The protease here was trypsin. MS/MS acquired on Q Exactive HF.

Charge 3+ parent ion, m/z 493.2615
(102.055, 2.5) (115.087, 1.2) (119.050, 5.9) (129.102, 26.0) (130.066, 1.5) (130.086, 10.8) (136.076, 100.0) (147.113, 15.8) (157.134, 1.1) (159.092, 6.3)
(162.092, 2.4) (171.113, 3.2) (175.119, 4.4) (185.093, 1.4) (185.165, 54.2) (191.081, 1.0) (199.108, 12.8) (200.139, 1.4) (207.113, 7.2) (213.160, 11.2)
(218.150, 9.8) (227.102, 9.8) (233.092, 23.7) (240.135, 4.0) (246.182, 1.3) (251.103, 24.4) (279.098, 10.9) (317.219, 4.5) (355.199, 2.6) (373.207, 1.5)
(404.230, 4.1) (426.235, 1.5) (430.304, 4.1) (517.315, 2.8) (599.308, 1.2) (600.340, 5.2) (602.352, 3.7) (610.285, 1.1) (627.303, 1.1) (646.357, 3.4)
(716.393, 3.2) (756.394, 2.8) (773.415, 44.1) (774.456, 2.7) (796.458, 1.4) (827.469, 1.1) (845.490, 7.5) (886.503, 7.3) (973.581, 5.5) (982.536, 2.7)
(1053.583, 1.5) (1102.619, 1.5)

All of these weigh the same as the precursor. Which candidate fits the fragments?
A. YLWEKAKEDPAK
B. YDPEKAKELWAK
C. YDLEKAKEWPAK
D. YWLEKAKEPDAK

Choice B (YDPEKAKELWAK). The matched b and y ions number 3 for A, 11 for B, 4 for C and 3 for D.

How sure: confident, 99%
Labelled peaks: Imm-E (102.055), y_1-H2O (129.102), y_1-NH3 (130.086), Imm-Y (136.076), y_1 (147.113), Imm-W (159.092), internal PE-CO (199.108), y_2-H2O (200.139), y_2 (218.150), internal PE (227.102), a_2 (251.103), b_2 (279.098), internal PEK (355.199), y_3 (404.230), internal PEKA (426.235), y_4 (517.315), y_10++ (600.340), y_5 (646.357), y_6 (774.456), y_7 (845.490), y_8 (973.581), y_9 (1102.619)
Another precursor seems to contribute: VLGNGDIAVK, charge 2, m/z 493.29; its peaks: b_2 (213.160), y_2 (246.182), y_3 (317.219), y_4 (430.304), y_6 (602.352), y_7 (716.393), y_8 (773.415), y_9 (886.503)